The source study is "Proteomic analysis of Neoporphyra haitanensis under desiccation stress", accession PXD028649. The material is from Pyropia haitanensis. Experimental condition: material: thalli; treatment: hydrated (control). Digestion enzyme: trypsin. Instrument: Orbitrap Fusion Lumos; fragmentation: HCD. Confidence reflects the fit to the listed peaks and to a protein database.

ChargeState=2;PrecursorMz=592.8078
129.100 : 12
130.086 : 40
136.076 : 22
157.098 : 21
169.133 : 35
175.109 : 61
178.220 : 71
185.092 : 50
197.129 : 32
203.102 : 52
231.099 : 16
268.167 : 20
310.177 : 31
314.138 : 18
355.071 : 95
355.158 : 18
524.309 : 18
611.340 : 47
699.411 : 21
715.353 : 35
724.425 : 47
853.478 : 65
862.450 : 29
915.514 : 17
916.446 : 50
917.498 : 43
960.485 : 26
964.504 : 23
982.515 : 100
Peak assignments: 310.177 [y2]; 524.309 [y4]; 611.340 [y5]; 724.425 [y6]; 853.478 [y7]; 982.515 [y8]; 203.102 [b2]; 130.086 [y1-NH3]; 964.504 [y8-H2O]; 185.092 [b2-H2O]; 314.138 [b3-H2O]; 175.109 [a2]; 231.099 [TE internal]; 136.076 [immonium Y]
Proposed peptide: TTEELSTLYK [almost certain, 99%]
Theoretical neutral mass: 1183.5972 Da
Precursor mass error: +3.2 ppm
Cleavages seen: 6 of 9
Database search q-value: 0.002
Protein match: Uncharacterized protein (I4F81_001971, A0ACC3BN95)
Position in protein: 284-293
Measured neutral mass: 1183.601 Da